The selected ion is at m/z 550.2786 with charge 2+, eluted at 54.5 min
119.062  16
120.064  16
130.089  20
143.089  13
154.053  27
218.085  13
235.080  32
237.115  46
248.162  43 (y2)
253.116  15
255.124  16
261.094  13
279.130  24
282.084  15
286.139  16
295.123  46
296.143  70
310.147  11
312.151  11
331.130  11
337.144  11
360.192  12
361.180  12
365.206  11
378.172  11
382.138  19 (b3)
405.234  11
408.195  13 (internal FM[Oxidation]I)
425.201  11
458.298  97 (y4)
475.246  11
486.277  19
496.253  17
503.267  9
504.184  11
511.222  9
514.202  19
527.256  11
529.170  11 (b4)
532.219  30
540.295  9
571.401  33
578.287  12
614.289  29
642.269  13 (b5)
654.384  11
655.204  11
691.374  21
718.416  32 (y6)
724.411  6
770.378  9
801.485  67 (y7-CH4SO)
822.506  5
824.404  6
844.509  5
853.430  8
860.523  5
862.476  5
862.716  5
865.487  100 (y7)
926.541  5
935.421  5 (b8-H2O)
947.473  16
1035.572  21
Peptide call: SM[Oxidation]FM[Oxidation]IPITK (confidence 0.98)
Modified residues: oxidation on M2 and oxidation on M4
Monoisotopic mass: 1098.5453 Da
Explained intensity: 32%
Measured neutral mass: 1098.543 Da
Stretches of unproven order: S1-M2, P6-I7, T8-K9

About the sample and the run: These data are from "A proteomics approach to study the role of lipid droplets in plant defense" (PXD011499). Derived from Arabidopsis thaliana. The study asks whether lipid droplets take part in plant immunity. Lipid droplets were isolated from Arabidopsis leaves infected with Pseudomonas syringae pv. tomato DC3000 avrRpm1 (24 h and 72 h) and from senescent leaves, and their proteomes were analysed. Only one run is deposited. Digestion of the proteins employed trypsin. MS instrument: TripleTOF 5600.